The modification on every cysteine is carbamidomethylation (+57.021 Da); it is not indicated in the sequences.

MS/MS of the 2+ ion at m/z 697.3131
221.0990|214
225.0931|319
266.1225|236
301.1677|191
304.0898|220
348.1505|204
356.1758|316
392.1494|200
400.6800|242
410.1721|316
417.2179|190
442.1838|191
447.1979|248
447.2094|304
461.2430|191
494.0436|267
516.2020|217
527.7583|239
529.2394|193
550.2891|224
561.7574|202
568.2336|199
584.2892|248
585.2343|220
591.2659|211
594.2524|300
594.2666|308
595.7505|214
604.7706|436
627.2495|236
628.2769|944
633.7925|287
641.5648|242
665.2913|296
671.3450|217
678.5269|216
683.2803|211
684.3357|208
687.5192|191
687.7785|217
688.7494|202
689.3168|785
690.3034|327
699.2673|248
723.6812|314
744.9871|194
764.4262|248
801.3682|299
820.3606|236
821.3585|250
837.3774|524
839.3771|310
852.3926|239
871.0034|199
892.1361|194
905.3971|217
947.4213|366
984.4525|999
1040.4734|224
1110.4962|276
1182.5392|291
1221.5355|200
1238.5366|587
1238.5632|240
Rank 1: ANSHFATAFYQH (0.99)
Modified residues: none | Molecular formula: C64H84N18O18 | Calculated mass: 1392.6211 Da | Share of listed intensity explained: 33% | Backbone bonds with an ion: 9 of 11 | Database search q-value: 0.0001 | Measured neutral mass: 1392.612 Da | Peptide ends: one end was not made by the enzyme
Identified fragments: 984.4525 = y8, 628.2769 = b6, 837.3774 = y7, 604.7706 = y10²⁺, 947.4213 = b9, 410.1721 = b4, 594.2666 = y4, 665.2913 = y5, 1110.4962 = b10, 821.3585 = y7-NH3 13C, 447.1979 = y3, 400.6800 = b8²⁺, 1238.5632 = b11, 266.1225 = y2-H2O, 820.3606 = y7-NH3, 1221.5355 = b11-NH3

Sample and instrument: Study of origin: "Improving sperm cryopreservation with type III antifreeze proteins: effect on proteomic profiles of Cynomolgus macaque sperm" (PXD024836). Recorded for this sample: organism: Macaca fascicularis; material: sperm. Proteins were subjected to digestion with trypsin. The mass spectrometer used for acquisition was timsTOF Pro.